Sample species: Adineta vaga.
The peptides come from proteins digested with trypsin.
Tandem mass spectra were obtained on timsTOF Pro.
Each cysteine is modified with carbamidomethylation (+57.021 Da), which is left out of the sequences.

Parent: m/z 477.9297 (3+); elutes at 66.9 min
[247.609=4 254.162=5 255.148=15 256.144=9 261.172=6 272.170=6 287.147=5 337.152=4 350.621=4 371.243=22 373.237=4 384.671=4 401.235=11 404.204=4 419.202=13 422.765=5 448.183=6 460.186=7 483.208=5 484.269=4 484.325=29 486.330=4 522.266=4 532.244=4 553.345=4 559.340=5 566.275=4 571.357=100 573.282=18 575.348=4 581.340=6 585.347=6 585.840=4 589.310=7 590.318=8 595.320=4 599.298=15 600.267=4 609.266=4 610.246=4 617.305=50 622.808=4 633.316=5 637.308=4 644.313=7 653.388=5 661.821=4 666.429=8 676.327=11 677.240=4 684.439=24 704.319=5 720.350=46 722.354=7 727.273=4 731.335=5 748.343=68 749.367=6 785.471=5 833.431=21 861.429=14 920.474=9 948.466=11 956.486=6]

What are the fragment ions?
* 272.170 = y2 +PR
* 371.243 = y3 +V
* 484.325 = y4 +I
* 571.357 = y5 +S
* 684.439 = y6 +L
* 585.347 = y10++
* 419.202 = b3 +DFR
* 617.305 = b5 +PT
* 748.343 = b6 +M
* 861.429 = b7 +L
* 948.466 = b8 +S
* 254.162 = y2-H2O
* 255.148 = y2-NH3
* 553.345 = y5-H2O
* 666.429 = y6-H2O
* 599.298 = b5-H2O
* 522.266 = b9-H2O++
* 589.310 = a5
* 720.350 = a6
* 833.431 = a7

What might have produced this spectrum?
* DFRPTMLSIVPR, probability 99%